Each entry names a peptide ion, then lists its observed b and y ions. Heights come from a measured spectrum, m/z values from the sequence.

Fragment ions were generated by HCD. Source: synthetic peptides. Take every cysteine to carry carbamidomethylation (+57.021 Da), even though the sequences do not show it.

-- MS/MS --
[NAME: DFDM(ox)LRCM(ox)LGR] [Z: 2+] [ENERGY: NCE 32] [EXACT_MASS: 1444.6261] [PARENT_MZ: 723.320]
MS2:
peak 175.119 / 999 y1, peak 232.140 / 375 y2, peak 263.103 / 379 b2, peak 345.224 / 206 y3, peak 378.130 / 526 b3, peak 461.241 / 229 y7^2, peak 525.165 / 153 b4, peak 534.759 / 997 y8^2, peak 592.273 / 198 y9^2, peak 652.291 / 341 y5
peak 665.807 / 891 y10^2, peak 794.350 / 116 b6, peak 954.381 / 120 b7

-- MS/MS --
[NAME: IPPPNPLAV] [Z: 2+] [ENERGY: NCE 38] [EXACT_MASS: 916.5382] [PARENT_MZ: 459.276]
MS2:
peak 118.086 / 267 y1, peak 189.123 / 154 y2, peak 211.144 / 150 b2, peak 308.197 / 39 b3, peak 399.260 / 17 y4, peak 519.293 / 999 b5, peak 616.345 / 103 b6, peak 707.409 / 25 y7, peak 729.429 / 23 b7, peak 800.466 / 16 b8

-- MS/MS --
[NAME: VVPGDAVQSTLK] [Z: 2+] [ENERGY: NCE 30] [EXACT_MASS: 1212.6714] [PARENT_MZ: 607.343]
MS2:
peak 147.113 / 41 y1, peak 199.144 / 62 b2, peak 260.197 / 9 y2, peak 448.277 / 20 y4, peak 508.275 / 999 y10^2, peak 557.809 / 9 y11^2, peak 576.335 / 38 y5, peak 675.404 / 34 y6, peak 746.441 / 23 y7, peak 861.468 / 47 y8
peak 918.489 / 95 y9, peak 1015.542 / 156 y10

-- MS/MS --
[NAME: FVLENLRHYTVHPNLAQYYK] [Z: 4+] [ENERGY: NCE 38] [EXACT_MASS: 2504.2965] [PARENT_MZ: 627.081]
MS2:
peak 147.113 / 966 y1, peak 247.144 / 857 b2, peak 310.176 / 879 y2, peak 360.228 / 43 b3, peak 473.239 / 373 y3, peak 498.761 / 460 y8^2, peak 545.276 / 44 y13^3, peak 567.291 / 190 y9^2, peak 574.302 / 56 b14^3, peak 601.298 / 199 y4
peak 603.314 / 25 b5, peak 616.825 / 24 y10^2, peak 635.676 / 28 b16^3, peak 637.338 / 28 b10^2, peak 667.349 / 66 y11^2, peak 672.335 / 303 y5, peak 673.018 / 66 y16^3, peak 686.872 / 27 b11^2, peak 716.032 / 88 y17^3, peak 753.727 / 425 y18^3
peak 755.402 / 51 b12^2, peak 785.419 / 264 y6, peak 786.750 / 82 y19^3, peak 872.499 / 40 b7, peak 895.460 / 82 y14^2, peak 899.462 / 334 y7, peak 917.492 / 29 b15^2, peak 953.010 / 49 b16^2, peak 996.515 / 999 y8, peak 1133.574 / 96 y9
peak 1333.690 / 36 y11, peak 1372.737 / 58 b11, peak 1509.796 / 34 b12

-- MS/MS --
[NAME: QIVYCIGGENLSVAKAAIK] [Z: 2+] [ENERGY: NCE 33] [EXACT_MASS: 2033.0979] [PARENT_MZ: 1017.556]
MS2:
peak 147.113 / 144 y1, peak 242.150 / 729 b2, peak 260.197 / 73 y2, peak 331.234 / 82 y3, peak 341.218 / 519 b3, peak 402.271 / 257 y4, peak 504.282 / 147 b4, peak 530.366 / 219 y5, peak 601.403 / 339 y6, peak 664.312 / 42 b5
peak 700.472 / 72 y7, peak 787.504 / 223 y8, peak 834.418 / 44 b7, peak 847.451 / 151 y16^2, peak 896.985 / 57 y17^2, peak 900.588 / 59 y9, peak 1014.631 / 140 y10, peak 1200.695 / 251 y12, peak 1257.716 / 999 y13, peak 1370.800 / 294 y14
peak 1530.831 / 237 y15, peak 1693.894 / 150 y16

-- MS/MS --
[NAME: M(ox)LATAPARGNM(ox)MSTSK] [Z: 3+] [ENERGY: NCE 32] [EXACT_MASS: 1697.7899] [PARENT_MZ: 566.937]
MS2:
peak 147.113 / 221 y1, peak 234.145 / 173 y2, peak 261.127 / 403 b2, peak 332.164 / 244 b3, peak 335.193 / 65 y3, peak 422.225 / 72 y4, peak 500.256 / 80 b10^2, peak 514.237 / 31 y9^2, peak 549.755 / 52 y10^2, peak 553.265 / 68 y5
peak 598.282 / 505 y11^2, peak 633.800 / 240 y12^2, peak 684.324 / 621 y13^2, peak 719.842 / 999 y14^2, peak 776.385 / 156 y15^2

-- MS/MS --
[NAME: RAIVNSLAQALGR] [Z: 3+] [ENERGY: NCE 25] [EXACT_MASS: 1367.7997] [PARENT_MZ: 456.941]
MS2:
peak 173.116 / 7 y3^2, peak 175.119 / 27 y1, peak 208.634 / 4 y4^2, peak 220.653 / 8 b4^2, peak 228.146 / 4 b2, peak 232.140 / 121 y2, peak 272.664 / 45 y5^2, peak 277.674 / 32 b5^2, peak 308.182 / 65 y6^2, peak 321.190 / 189 b6^2
peak 341.230 / 60 b3, peak 345.224 / 207 y3, peak 364.724 / 14 y7^2, peak 377.732 / 89 b7^2, peak 408.240 / 2 y8^2, peak 413.251 / 72 b8^2, peak 416.262 / 461 y4, peak 440.298 / 113 b4, peak 477.280 / 19 b9^2, peak 512.799 / 46 b10^2
peak 544.320 / 591 y5, peak 554.341 / 204 b5, peak 615.357 / 999 y6, peak 641.373 / 815 b6, peak 728.441 / 46 y7, peak 754.457 / 262 b7, peak 815.473 / 26 y8, peak 825.494 / 131 b8, peak 929.516 / 5 y9, peak 953.553 / 13 b9
peak 1024.590 / 10 b10

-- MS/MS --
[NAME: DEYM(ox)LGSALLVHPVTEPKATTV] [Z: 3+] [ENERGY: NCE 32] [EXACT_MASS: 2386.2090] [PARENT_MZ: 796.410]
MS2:
peak 110.071 / 275 immonium H, peak 118.086 / 18 y1, peak 219.134 / 142 y2, peak 245.077 / 999 b2, peak 320.182 / 40 y3, peak 373.208 / 21 y7^2, peak 391.219 / 15 y4, peak 408.140 / 879 b3, peak 519.314 / 32 y5, peak 521.793 / 70 y10^2
peak 555.176 / 480 b4, peak 590.322 / 225 y11^2, peak 616.366 / 434 y6, peak 639.856 / 33 y12^2, peak 668.260 / 48 b5, peak 696.398 / 75 y13^2, peak 725.281 / 17 b6, peak 745.409 / 28 y7, peak 752.940 / 71 y14^2, peak 788.459 / 70 y15^2
peak 831.975 / 97 y16^2, peak 846.457 / 80 y8, peak 860.486 / 501 y17^2, peak 917.028 / 289 y18^2, peak 945.525 / 52 y9, peak 990.545 / 79 y19^2, peak 1042.578 / 423 y10, peak 1072.077 / 17 y20^2, peak 1179.637 / 146 y11, peak 1278.705 / 44 y12
peak 1391.789 / 18 y13

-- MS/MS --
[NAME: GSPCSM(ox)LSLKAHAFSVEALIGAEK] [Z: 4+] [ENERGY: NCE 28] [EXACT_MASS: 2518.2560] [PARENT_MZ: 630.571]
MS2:
peak 145.061 / 187 b2, peak 147.113 / 78 y1, peak 259.153 / 42 y5^2, peak 315.695 / 41 y6^2, peak 347.193 / 32 y3, peak 404.214 / 377 y4, peak 465.269 / 44 y9^2, peak 517.298 / 362 y5, peak 701.419 / 252 y7, peak 706.714 / 42 y20^3
peak 760.057 / 81 y21^3, peak 792.408 / 999 y22^3, peak 830.462 / 260 y8, peak 845.408 / 55 b16^2, peak 909.929 / 67 b17^2, peak 929.530 / 55 y9, peak 945.448 / 114 b18^2, peak 1016.562 / 81 y10

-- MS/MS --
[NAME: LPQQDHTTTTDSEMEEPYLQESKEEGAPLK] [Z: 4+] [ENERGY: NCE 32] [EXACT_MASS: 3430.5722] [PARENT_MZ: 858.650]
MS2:
peak 147.113 / 124 y1, peak 211.144 / 100 b2, peak 260.197 / 35 y2, peak 339.203 / 26 b3, peak 357.250 / 250 y3, peak 360.177 / 23 b6^2, peak 410.701 / 16 b7^2, peak 428.287 / 31 y4, peak 467.261 / 16 b4, peak 485.308 / 52 y5
peak 562.273 / 24 b10^2, peak 582.288 / 34 b5, peak 608.314 / 20 y11^2, peak 614.351 / 45 y6, peak 619.786 / 125 b11^2, peak 663.302 / 72 b12^2, peak 664.856 / 89 y12^2, peak 727.823 / 111 b13^2, peak 743.393 / 48 y7, peak 746.388 / 46 y13^2
peak 793.344 / 35 b14^2, peak 794.914 / 544 y14^2, peak 820.395 / 44 b7, peak 857.865 / 47 b15^2, peak 859.436 / 999 y15^2, peak 871.488 / 26 y8, peak 921.442 / 30 b8, peak 922.386 / 31 b16^2, peak 923.957 / 144 y16^2, peak 958.520 / 97 y9
peak 989.477 / 164 y17^2, peak 1022.490 / 34 b9, peak 1053.999 / 42 y18^2, peak 1087.563 / 112 y10, peak 1097.515 / 38 y19^2, peak 1123.538 / 22 b10, peak 1155.028 / 34 y20^2, peak 1205.552 / 29 y21^2, peak 1215.622 / 112 y11, peak 1238.565 / 41 b11
peak 1306.600 / 22 y23^2, peak 1325.597 / 18 b12, peak 1328.706 / 57 y12, peak 1454.639 / 43 b13, peak 1588.822 / 67 y14

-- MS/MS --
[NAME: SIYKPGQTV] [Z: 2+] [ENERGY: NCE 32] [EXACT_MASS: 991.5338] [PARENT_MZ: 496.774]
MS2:
peak 118.086 / 111 y1, peak 201.123 / 264 b2, peak 219.134 / 143 y2, peak 347.193 / 28 y3, peak 364.187 / 25 b3, peak 404.214 / 11 y4, peak 438.235 / 6 b8^2, peak 453.258 / 7 y8^2, peak 501.267 / 999 y5, peak 629.362 / 173 y6
peak 646.356 / 6 b6, peak 774.414 / 135 b7, peak 792.425 / 579 y7, peak 875.462 / 16 b8, peak 905.509 / 5 y8

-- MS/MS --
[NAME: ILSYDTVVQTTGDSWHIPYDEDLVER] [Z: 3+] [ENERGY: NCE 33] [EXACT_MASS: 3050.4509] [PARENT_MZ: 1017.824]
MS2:
peak 175.119 / 82 y1, peak 227.175 / 247 b2, peak 304.162 / 27 y2, peak 314.207 / 107 b3, peak 403.230 / 25 y3, peak 516.314 / 166 y4, peak 568.267 / 12 y9^2, peak 592.298 / 24 b5, peak 631.341 / 41 y5, peak 693.338 / 30 y11^2
peak 693.345 / 30 b6, peak 760.384 / 137 y6, peak 792.414 / 11 b7, peak 829.894 / 11 y13^2, peak 875.411 / 35 y7, peak 915.918 / 15 y15^2, peak 966.442 / 28 y16^2, peak 1016.966 / 52 y17^2, peak 1038.474 / 22 y8, peak 1080.995 / 36 y18^2
peak 1130.529 / 116 y19^2, peak 1135.527 / 999 y9, peak 1180.064 / 22 y20^2, peak 1230.588 / 30 y21^2, peak 1248.611 / 133 y10, peak 1288.101 / 30 y22^2, peak 1369.633 / 12 y23^2, peak 1385.670 / 92 y11, peak 1571.749 / 15 y12, peak 1658.781 / 25 y13
peak 1773.808 / 7 y14, peak 1830.829 / 11 y15, peak 1931.877 / 9 y16

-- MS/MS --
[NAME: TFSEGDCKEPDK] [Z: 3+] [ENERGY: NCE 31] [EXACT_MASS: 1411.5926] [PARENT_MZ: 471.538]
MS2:
peak 147.113 / 169 y1, peak 249.123 / 118 b2, peak 262.140 / 44 y2, peak 336.155 / 22 b3, peak 359.193 / 276 y3, peak 388.684 / 141 y6^2, peak 446.197 / 41 y7^2, peak 474.708 / 258 y8^2, peak 488.235 / 43 y4, peak 539.229 / 77 y9^2
peak 582.745 / 999 y10^2, peak 656.280 / 151 y11^2, peak 776.361 / 74 y6, peak 891.388 / 36 y7, peak 948.409 / 207 y8